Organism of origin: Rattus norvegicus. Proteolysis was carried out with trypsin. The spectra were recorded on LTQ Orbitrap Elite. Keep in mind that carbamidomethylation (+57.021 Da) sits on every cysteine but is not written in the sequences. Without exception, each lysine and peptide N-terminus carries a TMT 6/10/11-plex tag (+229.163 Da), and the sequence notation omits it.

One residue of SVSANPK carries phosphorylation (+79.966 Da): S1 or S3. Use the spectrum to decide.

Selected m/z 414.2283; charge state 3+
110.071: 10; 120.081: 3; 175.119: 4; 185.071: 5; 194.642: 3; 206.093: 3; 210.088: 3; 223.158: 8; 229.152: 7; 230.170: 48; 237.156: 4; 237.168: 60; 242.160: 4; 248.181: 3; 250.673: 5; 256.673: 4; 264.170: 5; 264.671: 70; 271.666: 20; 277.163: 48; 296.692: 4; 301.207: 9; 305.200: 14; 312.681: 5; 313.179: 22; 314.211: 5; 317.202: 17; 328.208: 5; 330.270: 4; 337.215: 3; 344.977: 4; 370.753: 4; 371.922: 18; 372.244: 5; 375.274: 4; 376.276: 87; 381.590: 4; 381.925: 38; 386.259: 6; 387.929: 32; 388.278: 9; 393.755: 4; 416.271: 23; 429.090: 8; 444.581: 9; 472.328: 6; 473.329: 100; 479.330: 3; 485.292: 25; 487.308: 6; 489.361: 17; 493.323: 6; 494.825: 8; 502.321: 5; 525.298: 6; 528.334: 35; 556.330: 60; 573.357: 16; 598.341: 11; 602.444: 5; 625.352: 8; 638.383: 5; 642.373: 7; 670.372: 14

A modification at S3 accounts for b1 at 317.202 and b2 at 416.271, whereas one at S1 does not. The residue carrying it is S3: SVS(ph)ANPK.

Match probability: 99%
Marked peaks:
376.276 → y1 +K
473.329 → y2 +P
237.168 → y2²⁺
317.202 → b1 +S
416.271 → b2 +V
485.292 → b3-H3PO4
556.330 → b4-H3PO4
670.372 → b5-H3PO4
388.278 → a2
230.170 → tag ion